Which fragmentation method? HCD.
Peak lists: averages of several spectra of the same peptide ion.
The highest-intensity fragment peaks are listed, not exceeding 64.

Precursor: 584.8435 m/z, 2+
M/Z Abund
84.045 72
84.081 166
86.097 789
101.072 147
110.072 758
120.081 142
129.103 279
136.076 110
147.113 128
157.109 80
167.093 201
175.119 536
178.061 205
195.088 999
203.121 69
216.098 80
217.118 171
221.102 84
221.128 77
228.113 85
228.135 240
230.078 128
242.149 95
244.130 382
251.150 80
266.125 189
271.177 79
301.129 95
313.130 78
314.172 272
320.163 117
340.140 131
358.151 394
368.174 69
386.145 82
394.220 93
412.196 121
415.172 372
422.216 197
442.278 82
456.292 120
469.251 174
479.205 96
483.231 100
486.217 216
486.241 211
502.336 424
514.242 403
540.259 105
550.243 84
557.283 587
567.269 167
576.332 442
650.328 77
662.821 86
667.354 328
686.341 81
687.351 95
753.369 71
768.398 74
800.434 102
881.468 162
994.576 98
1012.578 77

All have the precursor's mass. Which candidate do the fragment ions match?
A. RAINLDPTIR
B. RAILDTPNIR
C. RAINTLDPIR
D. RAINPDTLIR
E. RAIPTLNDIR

Choose D, RAINPDTLIR.

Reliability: 99%
Explained peaks: y1 175.119, y4 502.336, y9 1012.578, b6 667.354, b7 768.398, b9 994.576, y1-H2O 157.109, y2-NH3 271.177, b6-NH3 650.328, p-NH3++ 576.332, imm. L/I 86.097